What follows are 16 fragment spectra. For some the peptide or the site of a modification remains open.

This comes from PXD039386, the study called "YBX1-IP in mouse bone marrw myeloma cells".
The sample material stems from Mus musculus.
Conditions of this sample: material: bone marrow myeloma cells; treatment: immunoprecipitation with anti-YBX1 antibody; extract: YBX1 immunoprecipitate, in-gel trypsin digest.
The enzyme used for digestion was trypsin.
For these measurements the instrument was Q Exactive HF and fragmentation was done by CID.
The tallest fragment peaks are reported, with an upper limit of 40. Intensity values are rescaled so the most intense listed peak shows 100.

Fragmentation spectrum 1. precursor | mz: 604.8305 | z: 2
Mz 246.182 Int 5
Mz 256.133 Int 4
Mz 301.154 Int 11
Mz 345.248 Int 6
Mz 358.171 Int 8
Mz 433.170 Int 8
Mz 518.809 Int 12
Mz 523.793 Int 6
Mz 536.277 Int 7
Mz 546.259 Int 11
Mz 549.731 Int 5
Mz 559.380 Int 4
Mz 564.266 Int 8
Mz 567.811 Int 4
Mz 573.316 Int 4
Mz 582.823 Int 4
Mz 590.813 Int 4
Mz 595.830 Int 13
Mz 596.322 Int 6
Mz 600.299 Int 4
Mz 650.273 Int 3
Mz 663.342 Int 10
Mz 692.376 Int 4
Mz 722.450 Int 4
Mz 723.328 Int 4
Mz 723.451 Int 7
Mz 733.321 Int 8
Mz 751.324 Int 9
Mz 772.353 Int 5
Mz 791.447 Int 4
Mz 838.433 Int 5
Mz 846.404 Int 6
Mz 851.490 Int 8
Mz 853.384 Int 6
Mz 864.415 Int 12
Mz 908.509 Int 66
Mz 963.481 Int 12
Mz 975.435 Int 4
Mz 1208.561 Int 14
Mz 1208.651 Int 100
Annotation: 246.182 -> y2, 301.154 -> b2, 345.248 -> y3, 358.171 -> b3, 518.809 -> y9^2+, 559.380 -> y5, 595.830 -> parent-H2O^2+, 596.322 -> parent-NH3^2+, 650.273 -> b5, 722.450 -> y6, 723.328 -> a6, 733.321 -> b6-H2O, 751.324 -> b6, 846.404 -> b7-H2O, 851.490 -> y7, 864.415 -> b7, 908.509 -> y8, 963.481 -> b8, 1208.651 -> parent
Best candidate: [Carbamidomethyl]-DKGEYTLVVK
Estimated confidence: likely, 70%
Next best: D[Carbamidomethyl]KGEYTLVVK, long shot, 15%

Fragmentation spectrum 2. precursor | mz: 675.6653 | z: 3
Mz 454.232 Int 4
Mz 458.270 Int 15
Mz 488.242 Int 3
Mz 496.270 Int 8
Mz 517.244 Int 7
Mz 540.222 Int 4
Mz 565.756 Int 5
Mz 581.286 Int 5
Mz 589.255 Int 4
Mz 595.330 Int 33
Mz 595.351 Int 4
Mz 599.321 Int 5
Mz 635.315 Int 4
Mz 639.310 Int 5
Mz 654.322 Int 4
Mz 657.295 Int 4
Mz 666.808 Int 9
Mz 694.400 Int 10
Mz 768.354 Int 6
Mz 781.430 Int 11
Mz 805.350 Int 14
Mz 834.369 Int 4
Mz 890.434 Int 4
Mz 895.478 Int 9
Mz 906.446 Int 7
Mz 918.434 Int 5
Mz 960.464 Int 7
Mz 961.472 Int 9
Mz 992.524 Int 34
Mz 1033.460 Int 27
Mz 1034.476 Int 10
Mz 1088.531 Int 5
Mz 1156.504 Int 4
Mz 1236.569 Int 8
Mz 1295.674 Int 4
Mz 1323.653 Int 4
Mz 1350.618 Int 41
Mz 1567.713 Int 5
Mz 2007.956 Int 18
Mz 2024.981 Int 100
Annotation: 458.270 -> y4, 565.756 -> b9^2+, 595.330 -> y5, 657.295 -> b11-H2O^2+, 694.400 -> y6, 781.430 -> y7, 805.350 -> b6, 890.434 -> a7, 895.478 -> y8, 918.434 -> b7, 992.524 -> y9, 1033.460 -> b8, 1567.713 -> b13, 2024.981 -> parent
Best candidate: [Carbamidomethyl]-FRAEEDIDPNSVHSVPR
Estimated confidence: long shot, 30%
Next best: FRAEE[Carbamidomethyl]DIDPNSVHSVPR, long shot, 15%; FRAE[Carbamidomethyl]EDIDPNSVHSVPR, long shot, 15%; FRAEED[Carbamidomethyl]IDPNSVHSVPR, long shot, 10%

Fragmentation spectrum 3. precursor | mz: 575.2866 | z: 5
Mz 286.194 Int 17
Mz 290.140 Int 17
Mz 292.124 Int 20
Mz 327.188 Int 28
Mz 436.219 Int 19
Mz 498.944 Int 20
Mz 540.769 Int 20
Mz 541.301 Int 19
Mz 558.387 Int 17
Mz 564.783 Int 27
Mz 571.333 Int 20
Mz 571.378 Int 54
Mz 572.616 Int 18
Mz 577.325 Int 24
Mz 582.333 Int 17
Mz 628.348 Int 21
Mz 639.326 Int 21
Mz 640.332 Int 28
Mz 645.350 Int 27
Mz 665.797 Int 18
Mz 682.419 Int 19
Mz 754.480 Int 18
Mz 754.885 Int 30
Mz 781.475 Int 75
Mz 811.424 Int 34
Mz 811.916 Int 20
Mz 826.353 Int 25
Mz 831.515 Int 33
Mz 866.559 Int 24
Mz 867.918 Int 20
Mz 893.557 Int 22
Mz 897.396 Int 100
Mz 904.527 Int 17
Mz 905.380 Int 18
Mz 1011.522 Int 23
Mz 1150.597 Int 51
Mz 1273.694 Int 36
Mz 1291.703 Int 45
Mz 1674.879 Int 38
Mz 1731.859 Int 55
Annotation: 582.333 -> y4, 811.424 -> y14^2+, 897.396 -> b7, 1273.694 -> y10-H2O, 1291.703 -> y10, 1731.859 -> y15-H2O
Best candidate: SFHSFYQLLQGGSEQMLHSLH[Carbamidomethyl]LQK
Estimated confidence: long shot, 35%
Next best: none in contention

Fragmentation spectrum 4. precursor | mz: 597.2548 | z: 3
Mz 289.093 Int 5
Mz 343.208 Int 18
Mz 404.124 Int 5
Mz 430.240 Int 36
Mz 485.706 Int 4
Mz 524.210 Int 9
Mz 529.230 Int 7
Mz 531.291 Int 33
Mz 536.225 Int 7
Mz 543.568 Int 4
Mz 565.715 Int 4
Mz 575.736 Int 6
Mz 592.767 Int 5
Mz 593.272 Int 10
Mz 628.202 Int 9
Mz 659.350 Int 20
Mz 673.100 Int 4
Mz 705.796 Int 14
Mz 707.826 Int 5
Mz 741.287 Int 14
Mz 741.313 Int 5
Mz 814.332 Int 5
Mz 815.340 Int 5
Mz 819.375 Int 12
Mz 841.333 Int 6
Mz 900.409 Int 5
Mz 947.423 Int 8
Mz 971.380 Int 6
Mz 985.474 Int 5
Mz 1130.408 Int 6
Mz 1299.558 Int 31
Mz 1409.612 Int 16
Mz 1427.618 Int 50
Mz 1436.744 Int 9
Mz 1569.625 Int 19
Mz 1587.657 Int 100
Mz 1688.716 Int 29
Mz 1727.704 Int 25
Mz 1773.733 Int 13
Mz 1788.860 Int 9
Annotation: 343.208 -> y3, 404.124 -> int(C[Carbamidomethyl]QD), 430.240 -> y4, 485.706 -> y8^2+, 531.291 -> y5, 536.225 -> y9^2+, 592.767 -> y10^2+, 659.350 -> y6, 705.796 -> y12-NH3^2+, 819.375 -> y7, 971.380 -> b8, 1299.558 -> y11, 1409.612 -> y12-H2O, 1427.618 -> y12, 1569.625 -> y13-H2O, 1587.657 -> y13, 1688.716 -> y14
Best candidate: TTC[Carbamidomethyl]QDITEC[Carbamidomethyl]QTSPAR and a sodium ion in place of a proton (+21.982 Da), position not fixed by the fragments
Estimated confidence: very likely, 90%
Next best: none in contention

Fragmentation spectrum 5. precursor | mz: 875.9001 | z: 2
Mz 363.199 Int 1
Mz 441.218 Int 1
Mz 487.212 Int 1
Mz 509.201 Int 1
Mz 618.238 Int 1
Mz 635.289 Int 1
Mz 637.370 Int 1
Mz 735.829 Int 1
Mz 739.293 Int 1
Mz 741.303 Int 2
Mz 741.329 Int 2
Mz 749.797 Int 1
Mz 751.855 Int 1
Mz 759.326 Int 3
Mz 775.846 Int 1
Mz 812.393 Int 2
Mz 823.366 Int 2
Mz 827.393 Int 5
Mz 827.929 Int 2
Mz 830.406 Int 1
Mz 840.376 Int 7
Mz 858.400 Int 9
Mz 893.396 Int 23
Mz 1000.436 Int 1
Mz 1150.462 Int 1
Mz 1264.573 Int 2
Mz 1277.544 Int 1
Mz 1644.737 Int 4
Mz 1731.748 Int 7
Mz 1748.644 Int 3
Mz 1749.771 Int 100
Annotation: 363.199 -> y3, 487.212 -> b5, 751.855 -> y16-H2O^2+, 759.326 -> b8, 840.376 -> b9-H2O, 858.400 -> b9, 893.396 -> y9, 1264.573 -> y13
Best candidate: TEGAQGSQVPGSSSN[Deamidated]STR
Estimated confidence: toss-up, 55%
Next best: none in contention

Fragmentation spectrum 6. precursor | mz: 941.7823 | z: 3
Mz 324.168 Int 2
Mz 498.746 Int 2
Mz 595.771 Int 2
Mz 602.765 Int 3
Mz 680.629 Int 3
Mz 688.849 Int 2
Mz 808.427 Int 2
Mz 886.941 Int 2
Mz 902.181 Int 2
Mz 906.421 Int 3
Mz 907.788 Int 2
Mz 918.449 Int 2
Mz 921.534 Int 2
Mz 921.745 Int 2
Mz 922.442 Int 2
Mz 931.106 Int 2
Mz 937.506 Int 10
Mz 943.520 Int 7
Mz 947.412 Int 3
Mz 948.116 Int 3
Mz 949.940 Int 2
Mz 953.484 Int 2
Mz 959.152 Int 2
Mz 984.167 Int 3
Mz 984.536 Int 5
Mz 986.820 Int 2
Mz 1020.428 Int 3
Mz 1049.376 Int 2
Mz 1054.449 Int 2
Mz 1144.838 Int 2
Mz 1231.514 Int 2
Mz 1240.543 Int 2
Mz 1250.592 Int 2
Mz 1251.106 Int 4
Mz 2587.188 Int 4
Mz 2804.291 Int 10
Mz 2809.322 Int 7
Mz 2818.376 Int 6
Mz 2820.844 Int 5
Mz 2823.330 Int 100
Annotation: 324.168 -> b3, 688.849 -> y11-H2O^2+, 808.427 -> y6, 1250.592 -> y21^2+, 2587.188 -> y22, 2823.330 -> parent
Best candidate: VHSPSGALEEC[Carbamidomethyl]YVTEIDQDK[Carbamidomethyl]YAVR
Estimated confidence: long shot, 25%
Next best: VHSPSGALEEC[Carbamidomethyl]YVTEIDQD[Carbamidomethyl]KYAVR, long shot, 10%

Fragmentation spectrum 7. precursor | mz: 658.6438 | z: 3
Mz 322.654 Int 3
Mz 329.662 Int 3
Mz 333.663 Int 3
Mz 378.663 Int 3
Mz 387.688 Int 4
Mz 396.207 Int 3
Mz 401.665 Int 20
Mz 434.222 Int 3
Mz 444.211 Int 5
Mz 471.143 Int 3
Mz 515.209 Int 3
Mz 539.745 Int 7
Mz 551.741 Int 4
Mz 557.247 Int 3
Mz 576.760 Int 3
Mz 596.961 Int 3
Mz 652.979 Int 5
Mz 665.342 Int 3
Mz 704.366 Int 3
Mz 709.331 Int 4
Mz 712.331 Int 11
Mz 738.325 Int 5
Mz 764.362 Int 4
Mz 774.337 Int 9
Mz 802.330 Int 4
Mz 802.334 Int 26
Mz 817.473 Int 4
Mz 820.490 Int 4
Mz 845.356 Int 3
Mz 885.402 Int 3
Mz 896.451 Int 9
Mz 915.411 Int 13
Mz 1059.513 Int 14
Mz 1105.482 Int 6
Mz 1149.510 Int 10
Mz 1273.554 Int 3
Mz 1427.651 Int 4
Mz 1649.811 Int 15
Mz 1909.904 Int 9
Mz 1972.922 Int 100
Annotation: 401.665 -> b6^2+, 539.745 -> b8^2+, 652.979 -> parent-NH3^3+, 712.331 -> y6, 774.337 -> b13-H2O^2+, 802.330 -> b6, 896.451 -> y8, 915.411 -> b7, 1059.513 -> y9, 1149.510 -> b9
Best candidate: H[Carbamidomethyl]EM[Oxidation]PPHIYAISESAYR
Estimated confidence: long shot, 10%
Next best: [Carbamidomethyl]-HEM[Oxidation]PPHIYAISESAYR, long shot, 10%; HEM[Oxidation]PPH[Carbamidomethyl]IYAISESAYR, long shot, 10%

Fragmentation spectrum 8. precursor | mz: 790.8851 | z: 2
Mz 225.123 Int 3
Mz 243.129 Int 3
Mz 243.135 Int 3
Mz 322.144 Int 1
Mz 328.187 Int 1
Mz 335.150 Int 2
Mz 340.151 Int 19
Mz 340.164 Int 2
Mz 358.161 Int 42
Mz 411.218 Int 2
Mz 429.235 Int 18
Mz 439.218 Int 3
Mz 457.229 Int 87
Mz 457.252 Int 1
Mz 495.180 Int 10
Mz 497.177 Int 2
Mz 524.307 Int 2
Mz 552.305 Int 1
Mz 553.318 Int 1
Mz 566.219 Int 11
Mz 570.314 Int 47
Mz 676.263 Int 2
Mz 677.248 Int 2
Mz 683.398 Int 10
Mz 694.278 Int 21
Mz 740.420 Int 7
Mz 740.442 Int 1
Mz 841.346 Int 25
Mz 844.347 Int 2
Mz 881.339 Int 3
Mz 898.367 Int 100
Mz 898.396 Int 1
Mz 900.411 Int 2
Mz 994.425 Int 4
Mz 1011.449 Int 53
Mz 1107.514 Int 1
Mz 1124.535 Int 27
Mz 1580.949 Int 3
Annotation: 225.123 -> b2-H2O, 243.135 -> b2, 328.187 -> int(DVI), 335.150 -> y2, 340.151 -> b3-H2O, 358.161 -> b3, 429.235 -> a4, 439.218 -> b4-H2O, 457.229 -> b4, 495.180 -> y3, 552.305 -> b5-H2O, 566.219 -> y4, 570.314 -> b5, 677.248 -> y5-NH3, 683.398 -> b6, 694.278 -> y5, 740.420 -> b7, 841.346 -> y6, 881.339 -> y7-NH3, 898.367 -> y7, 994.425 -> y8-NH3, 1011.449 -> y8, 1107.514 -> y9-NH3, 1124.535 -> y9
Best candidate: [Formyl]-ITDVIIGFQAC[Carbamidomethyl]C[Carbamidomethyl]R
Estimated confidence: very likely, 90%
Next best: none in contention
Mass error: +4.4 ppm
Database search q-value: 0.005

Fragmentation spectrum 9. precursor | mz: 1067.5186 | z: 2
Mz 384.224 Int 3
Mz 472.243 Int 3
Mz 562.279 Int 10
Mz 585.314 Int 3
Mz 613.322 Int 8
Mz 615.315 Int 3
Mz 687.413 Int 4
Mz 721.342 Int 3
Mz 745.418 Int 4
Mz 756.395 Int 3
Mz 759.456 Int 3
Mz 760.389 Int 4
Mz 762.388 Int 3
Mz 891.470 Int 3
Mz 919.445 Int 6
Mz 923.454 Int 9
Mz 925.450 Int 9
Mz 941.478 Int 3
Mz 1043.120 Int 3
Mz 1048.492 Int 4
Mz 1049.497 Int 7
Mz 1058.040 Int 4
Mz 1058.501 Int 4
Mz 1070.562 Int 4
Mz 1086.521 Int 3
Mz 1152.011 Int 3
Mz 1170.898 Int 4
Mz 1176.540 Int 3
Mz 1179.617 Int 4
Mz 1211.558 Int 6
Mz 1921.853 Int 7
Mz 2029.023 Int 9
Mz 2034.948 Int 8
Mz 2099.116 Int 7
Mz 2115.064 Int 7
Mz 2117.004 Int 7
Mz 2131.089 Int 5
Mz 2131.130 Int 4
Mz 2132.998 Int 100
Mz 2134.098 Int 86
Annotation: 613.322 -> b6, 760.389 -> b7, 919.445 -> y7, 923.454 -> b8, 1048.492 -> y8, 1058.501 -> parent-H2O^2+, 1086.521 -> b9, 1211.558 -> y9, 1921.853 -> y15, 2034.948 -> y16
Best candidate: VIN[Deamidated]DGLFYYEQDLWTEK
Estimated confidence: very likely, 85%
Next best: none in contention
Mass error: +13.3 ppm
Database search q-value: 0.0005

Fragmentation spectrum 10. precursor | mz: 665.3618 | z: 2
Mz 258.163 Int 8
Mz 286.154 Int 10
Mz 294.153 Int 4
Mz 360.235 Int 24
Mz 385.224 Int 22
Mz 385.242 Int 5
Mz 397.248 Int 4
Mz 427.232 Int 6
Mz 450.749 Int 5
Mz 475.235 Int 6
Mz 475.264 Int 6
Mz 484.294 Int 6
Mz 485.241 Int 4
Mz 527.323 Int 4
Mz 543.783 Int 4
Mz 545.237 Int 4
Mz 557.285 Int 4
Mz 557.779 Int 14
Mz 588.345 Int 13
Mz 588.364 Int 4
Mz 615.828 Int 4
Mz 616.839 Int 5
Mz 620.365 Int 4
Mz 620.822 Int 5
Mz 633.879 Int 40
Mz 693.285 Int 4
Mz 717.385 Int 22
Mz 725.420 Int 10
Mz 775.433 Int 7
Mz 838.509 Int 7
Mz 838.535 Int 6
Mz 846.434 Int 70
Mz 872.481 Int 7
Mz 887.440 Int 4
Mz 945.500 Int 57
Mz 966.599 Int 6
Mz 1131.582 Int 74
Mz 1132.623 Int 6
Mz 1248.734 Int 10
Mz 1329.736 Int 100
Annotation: 286.154 -> int(VW), 360.235 -> y2, 385.224 -> b3, 475.264 -> y3, 484.294 -> b4, 557.285 -> y8-H2O^2+, 557.779 -> y8-NH3^2+, 588.345 -> y4, 615.828 -> y9^2+, 717.385 -> y5, 846.434 -> y6, 945.500 -> y7, 1131.582 -> y8
Best candidate: VVWVEEIDK[Carbamidomethyl]R
Estimated confidence: long shot, 35%
Next best: VVWVEELDK[Carbamidomethyl]R, long shot, 35%

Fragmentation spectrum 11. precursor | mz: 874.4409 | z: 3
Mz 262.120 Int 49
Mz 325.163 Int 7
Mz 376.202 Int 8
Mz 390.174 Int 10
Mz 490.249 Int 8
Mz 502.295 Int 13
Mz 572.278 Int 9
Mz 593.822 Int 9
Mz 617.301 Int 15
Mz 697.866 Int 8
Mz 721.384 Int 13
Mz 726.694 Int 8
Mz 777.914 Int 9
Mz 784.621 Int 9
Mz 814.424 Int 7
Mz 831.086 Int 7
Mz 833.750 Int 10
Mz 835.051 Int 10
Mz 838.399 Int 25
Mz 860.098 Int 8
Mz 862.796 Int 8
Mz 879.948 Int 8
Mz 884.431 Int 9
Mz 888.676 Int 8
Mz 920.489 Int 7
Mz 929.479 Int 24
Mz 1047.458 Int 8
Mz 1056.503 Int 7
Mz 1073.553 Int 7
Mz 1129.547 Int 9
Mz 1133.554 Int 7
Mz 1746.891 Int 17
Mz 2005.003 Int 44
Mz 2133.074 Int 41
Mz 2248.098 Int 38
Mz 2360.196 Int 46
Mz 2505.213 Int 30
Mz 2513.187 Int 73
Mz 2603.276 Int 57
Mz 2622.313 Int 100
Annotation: 262.120 -> b2, 502.295 -> y4, 593.822 -> y9^2+, 617.301 -> b5, 814.424 -> y13^2+, 929.479 -> y15^2+, 1056.503 -> y8-NH3, 1073.553 -> y8, 2005.003 -> y16, 2133.074 -> y17, 2248.098 -> b18, 2360.196 -> y19
Best candidate: [Carbamidomethyl]-GFLNQFTEDKPTLNFFYQQVK
Estimated confidence: toss-up, 40%
Next best: none in contention

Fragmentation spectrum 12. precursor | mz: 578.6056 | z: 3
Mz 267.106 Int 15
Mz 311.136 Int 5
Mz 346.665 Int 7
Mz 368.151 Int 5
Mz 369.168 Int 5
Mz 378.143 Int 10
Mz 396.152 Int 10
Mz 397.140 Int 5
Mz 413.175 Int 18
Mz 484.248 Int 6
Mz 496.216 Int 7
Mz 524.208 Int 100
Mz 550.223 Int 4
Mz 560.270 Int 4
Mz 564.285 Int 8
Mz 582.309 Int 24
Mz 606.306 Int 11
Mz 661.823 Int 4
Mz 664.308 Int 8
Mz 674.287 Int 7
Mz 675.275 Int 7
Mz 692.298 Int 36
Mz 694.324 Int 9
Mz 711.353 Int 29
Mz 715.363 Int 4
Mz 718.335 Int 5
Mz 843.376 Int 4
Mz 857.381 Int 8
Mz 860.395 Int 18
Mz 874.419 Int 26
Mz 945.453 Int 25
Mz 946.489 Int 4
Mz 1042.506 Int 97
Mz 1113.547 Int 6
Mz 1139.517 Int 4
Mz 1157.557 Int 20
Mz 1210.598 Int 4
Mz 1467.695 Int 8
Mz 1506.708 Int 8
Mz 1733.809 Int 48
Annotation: 267.106 -> b2, 311.136 -> b5^2+, 368.151 -> a3, 378.143 -> b3-H2O, 396.152 -> b3, 496.216 -> a4, 524.208 -> b4, 560.270 -> int(PAYEV), 582.309 -> y4, 664.308 -> a6, 674.287 -> b6-H2O, 675.275 -> b6-NH3, 692.298 -> b6, 694.324 -> y5-NH3, 711.353 -> y5, 857.381 -> y6-NH3, 860.395 -> b8, 874.419 -> y6, 945.453 -> y7, 1042.506 -> y8, 1113.547 -> y9, 1210.598 -> y10, 1467.695 -> y12, 1733.809 -> parent
Best candidate: HEEQPAPAYEVH[Carbamidomethyl]NR
Estimated confidence: likely, 70%
Next best: none in contention

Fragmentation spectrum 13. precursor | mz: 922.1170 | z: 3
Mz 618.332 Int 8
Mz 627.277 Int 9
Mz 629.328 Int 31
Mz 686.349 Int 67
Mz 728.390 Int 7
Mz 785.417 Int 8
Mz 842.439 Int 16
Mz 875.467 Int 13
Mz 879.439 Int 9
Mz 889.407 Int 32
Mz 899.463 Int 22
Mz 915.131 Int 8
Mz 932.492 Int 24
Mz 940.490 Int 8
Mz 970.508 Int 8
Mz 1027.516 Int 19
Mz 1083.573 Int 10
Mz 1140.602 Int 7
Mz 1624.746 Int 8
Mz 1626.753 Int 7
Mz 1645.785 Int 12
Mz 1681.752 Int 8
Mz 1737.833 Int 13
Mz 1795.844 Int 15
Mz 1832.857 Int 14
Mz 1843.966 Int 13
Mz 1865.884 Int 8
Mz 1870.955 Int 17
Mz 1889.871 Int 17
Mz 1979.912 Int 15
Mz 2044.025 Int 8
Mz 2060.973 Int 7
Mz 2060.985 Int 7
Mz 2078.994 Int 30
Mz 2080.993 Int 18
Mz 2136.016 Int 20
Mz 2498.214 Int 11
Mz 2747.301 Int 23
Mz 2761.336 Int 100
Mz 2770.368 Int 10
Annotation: 618.332 -> int(PYFPI), 686.349 -> y5, 785.417 -> y6, 875.467 -> b7, 899.463 -> y7, 1027.516 -> y8, 1140.602 -> y9, 1624.746 -> b13, 1737.833 -> b14, 1865.884 -> b15, 1889.871 -> y15, 1979.912 -> b16, 2060.973 -> b17-H2O, 2078.994 -> b17
Best candidate: EKPYFPIPEDC[Carbamidomethyl]TFIQNVPLE[Carbamidomethyl]DR
Estimated confidence: long shot, 25%
Next best: EKPYFPIPEDC[Carbamidomethyl]TFIQNVPLED[Carbamidomethyl]R, long shot, 15%

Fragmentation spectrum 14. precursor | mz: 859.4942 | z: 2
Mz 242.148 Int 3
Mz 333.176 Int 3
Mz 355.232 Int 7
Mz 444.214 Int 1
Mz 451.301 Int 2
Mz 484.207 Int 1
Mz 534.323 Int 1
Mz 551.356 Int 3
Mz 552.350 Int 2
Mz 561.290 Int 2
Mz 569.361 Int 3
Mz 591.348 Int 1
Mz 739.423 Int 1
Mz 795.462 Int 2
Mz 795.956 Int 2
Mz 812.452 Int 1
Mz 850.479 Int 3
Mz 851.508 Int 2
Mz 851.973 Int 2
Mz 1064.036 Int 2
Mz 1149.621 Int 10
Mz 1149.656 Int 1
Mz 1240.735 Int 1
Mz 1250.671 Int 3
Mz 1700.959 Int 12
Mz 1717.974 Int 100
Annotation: 242.148 -> b2, 333.176 -> y3, 355.232 -> b3, 484.207 -> y4, 551.356 -> b5-H2O, 552.350 -> b5-NH3, 569.361 -> b5, 795.462 -> y15^2+, 850.479 -> parent-H2O^2+, 1149.621 -> y11, 1250.671 -> y12, 1717.974 -> parent
Best candidate: QLLLTPSAVVIVEDAK + a sodium ion in place of a proton (+21.982 Da) (site open)
Estimated confidence: toss-up, 40%
Next best: none in contention

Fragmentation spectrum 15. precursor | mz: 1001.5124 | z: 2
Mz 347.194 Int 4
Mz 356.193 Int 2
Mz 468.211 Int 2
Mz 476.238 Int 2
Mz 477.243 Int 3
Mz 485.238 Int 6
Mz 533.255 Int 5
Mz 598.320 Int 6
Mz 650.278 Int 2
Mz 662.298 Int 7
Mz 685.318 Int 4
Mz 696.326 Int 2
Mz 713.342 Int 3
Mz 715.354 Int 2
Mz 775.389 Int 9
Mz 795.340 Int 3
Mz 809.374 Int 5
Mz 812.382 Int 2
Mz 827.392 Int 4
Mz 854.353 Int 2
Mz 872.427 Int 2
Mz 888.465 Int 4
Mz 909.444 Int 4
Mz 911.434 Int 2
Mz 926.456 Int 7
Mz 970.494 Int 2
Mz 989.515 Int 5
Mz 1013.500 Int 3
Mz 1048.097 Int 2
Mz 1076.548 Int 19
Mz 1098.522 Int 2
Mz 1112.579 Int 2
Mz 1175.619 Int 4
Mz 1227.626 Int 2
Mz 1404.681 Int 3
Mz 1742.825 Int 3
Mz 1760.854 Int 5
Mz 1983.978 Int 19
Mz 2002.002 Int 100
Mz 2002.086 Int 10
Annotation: 347.194 -> y3, 356.193 -> b3, 468.211 -> b4-NH3, 485.238 -> b4, 533.255 -> y4, 598.320 -> b5, 662.298 -> y5, 696.326 -> b6-NH3, 713.342 -> b6, 775.389 -> y6, 809.374 -> b7-H2O, 827.392 -> b7, 872.427 -> y15-NH3^2+, 888.465 -> y7, 909.444 -> b8-NH3, 926.456 -> b8, 989.515 -> y8, 1013.500 -> b9, 1076.548 -> y9, 1175.619 -> y10, 1227.626 -> b11, 1404.681 -> y12, 1742.825 -> y15-H2O, 1760.854 -> y15, 2002.002 -> parent
Best candidate: LQNELDNVSTLLEE[Carbamidomethyl]AEK
Estimated confidence: toss-up, 45%
Next best: LQNELDNVSTLLE[Carbamidomethyl]EAEK, long shot, 25%

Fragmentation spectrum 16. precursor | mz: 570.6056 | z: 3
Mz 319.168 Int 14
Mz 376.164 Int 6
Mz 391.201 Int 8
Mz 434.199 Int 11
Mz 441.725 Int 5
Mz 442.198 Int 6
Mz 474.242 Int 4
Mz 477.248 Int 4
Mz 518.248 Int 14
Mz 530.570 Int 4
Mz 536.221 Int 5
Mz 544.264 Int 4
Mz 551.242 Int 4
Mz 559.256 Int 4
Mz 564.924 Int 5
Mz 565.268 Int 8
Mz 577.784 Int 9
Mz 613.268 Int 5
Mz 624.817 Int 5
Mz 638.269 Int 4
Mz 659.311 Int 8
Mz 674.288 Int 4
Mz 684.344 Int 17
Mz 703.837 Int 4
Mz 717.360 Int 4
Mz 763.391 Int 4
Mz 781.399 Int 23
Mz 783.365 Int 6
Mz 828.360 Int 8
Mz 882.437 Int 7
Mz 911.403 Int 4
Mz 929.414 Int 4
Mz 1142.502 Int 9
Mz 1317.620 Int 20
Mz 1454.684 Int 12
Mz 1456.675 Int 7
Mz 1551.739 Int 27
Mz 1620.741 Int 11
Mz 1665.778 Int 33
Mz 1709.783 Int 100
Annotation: 319.168 -> y3, 391.201 -> y7^2+, 434.199 -> y4, 441.725 -> y8^2+, 564.924 -> parent-NH3^3+, 577.784 -> y11^2+, 613.268 -> b5, 659.311 -> y12^2+, 684.344 -> y6, 763.391 -> y7-H2O, 781.399 -> y7, 828.360 -> b7, 882.437 -> y8, 911.403 -> b8-H2O, 929.414 -> b8, 1317.620 -> y12, 1454.684 -> y13, 1551.739 -> y14
Best candidate: [Carbamidomethyl]-TPHYGSQTPLHDGSR
Estimated confidence: toss-up, 45%
Next best: TPH[Carbamidomethyl]YGSQTPLHDGSR, toss-up, 40%